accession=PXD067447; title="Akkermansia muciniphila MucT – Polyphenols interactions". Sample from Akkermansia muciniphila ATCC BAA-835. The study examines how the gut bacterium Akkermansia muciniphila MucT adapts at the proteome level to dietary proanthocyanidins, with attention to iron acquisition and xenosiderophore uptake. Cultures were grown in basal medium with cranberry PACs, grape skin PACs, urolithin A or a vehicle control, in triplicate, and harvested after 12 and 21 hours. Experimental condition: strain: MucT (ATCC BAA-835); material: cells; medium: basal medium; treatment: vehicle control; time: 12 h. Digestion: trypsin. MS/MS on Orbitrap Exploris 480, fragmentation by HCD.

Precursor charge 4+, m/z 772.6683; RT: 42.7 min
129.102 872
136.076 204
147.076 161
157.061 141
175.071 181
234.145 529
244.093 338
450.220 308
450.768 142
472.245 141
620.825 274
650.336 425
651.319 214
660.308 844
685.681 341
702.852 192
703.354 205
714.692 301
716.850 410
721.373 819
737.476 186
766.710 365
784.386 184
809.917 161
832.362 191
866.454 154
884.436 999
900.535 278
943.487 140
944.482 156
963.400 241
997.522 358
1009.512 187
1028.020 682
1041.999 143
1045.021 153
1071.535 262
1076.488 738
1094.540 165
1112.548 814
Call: MAKYNQLLRIEEELGNDAVYGGKIHIL (tentative, 60%)
Peak assignments:
129.102 872 ?
136.076 204 imm(Y)
147.076 161 ?
157.061 141 ?
175.071 181 ?
234.145 529 ?
244.093 338 ?
450.220 308 ?
450.768 142 y8++
472.245 141 ?
620.825 274 ?
650.336 425 ?
651.319 214 ?
660.308 844 ?
685.681 341 ?
702.852 192 ?
703.354 205 ?
714.692 301 ?
716.850 410 ?
721.373 819 ?
737.476 186 y7
766.710 365 ?
784.386 184 b20+++
809.917 161 b13++
832.362 191 ?
866.454 154 b14++
884.436 999 ?
900.535 278 y8
943.487 140 b16-NH3++
944.482 156 ?
963.400 241 ?
997.522 358 ?
1009.512 187 b17++
1028.020 682 ?
1041.999 143 ?
1045.021 153 b18++
1071.535 262 ?
1076.488 738 ?
1094.540 165 b19++
1112.548 814 ?
Probable co-eluting peptide: SSSPAMRDMLKDLYASISESK/3 at m/z 772.72, with 175.071 -> b2, 234.145 -> y2, 450.220 -> y4, 650.336 -> y6, 721.373 -> y7, 832.362 -> b8, 884.436 -> y8, 963.400 -> b9, 997.522 -> y9, 1076.488 -> b10, 1112.548 -> y10